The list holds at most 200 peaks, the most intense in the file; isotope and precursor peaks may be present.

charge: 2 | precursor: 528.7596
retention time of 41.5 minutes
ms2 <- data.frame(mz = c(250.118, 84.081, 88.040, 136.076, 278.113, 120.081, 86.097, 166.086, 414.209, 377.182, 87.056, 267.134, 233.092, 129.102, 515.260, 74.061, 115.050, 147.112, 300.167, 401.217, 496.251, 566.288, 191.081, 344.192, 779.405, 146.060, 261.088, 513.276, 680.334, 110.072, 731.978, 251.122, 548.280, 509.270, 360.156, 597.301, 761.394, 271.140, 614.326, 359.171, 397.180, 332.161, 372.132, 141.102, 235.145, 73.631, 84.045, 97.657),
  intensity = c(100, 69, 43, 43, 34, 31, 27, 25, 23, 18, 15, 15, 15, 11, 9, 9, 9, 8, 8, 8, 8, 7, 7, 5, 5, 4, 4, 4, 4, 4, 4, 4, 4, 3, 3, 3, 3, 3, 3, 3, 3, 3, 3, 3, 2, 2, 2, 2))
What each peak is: [(166.086, "y1 +F"), (267.134, "y2 +T"), (509.270, "y3 +K[GG]"), (566.288, "y4 +G"), (680.334, "y5 +N"), (779.405, "y6 +V"), (278.113, "b2 +NY"), (377.182, "b3 +V"), (548.280, "y4-18"), (332.161, "y5-17^2"), (761.394, "y6-18"), (261.088, "b2-17"), (359.171, "b3-18"), (360.156, "b3-17"), (87.056, "a1"), (250.118, "a2"), (271.140, "int VNG"), (300.167, "int GK[GG]"), (344.192, "int K[GG]T"), (401.217, "int GK[GG]T"), (414.209, "int NGK[GG]"), (513.276, "int VNGK[GG]"), (515.260, "int NGK[GG]T"), (74.061, "imm. T"), (120.081, "imm. F"), (136.076, "imm. Y"), (251.122, "a2 isotope")]
Best hit: NYVNGK[GG]TF
How sure: very high
Modified residues: a diglycine remnant of ubiquitin on K6
Chemical formula: C47H69N13O15
Intensity explained: 63%
Cleavages seen: 6 of 7
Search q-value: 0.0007
Species: Mus musculus
Measured neutral mass: 1055.505 Da

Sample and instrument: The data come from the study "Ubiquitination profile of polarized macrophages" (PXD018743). Organism: Mus musculus. Experimental condition: material: macrophages; treatment: interleukin-4; extract: K-ε-GG ubiquitin remnant peptide enrichment. Proteolysis was carried out with trypsin. Mass spectrometer: Q Exactive. Fragmentation method: HCD.